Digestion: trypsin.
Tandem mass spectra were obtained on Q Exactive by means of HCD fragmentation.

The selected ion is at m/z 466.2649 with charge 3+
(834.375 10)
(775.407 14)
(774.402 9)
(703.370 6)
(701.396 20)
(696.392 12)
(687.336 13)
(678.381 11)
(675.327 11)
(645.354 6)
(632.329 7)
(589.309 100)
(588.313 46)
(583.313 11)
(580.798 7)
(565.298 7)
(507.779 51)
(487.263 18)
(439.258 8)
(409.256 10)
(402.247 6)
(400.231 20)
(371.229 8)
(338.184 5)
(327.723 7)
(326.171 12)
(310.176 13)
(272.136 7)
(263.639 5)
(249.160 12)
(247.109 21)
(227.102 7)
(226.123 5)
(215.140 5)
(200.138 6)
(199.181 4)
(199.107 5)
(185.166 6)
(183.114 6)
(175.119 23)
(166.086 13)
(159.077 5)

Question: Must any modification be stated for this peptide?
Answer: Modifications to report: none.

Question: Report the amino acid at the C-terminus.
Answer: R (arginine).

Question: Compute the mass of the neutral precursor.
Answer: By the relation M = (m/z − 1.00728) × 3, M is 1395.773 Da.

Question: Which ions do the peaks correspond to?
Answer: 175.119 (y1), 400.231 (y3), 487.263 (y4), 588.313 (y5), 701.396 (y6), 583.313 (b5), 696.392 (b6), 565.298 (b5-H2O), 678.381 (b6-H2O), 326.171 (internal PEV), 439.258 (internal PEVI)

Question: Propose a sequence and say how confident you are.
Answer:
* EKPEVIITSPQR, 99%

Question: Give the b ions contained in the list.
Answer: b5 and b6.

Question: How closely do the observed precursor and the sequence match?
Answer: Expected m/z 466.2647; deviation +0.5 ppm.

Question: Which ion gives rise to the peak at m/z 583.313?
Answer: Ion: b5. m/z: 583.313. Corresponds to the first 5 residues (EKPEV), charge 1+.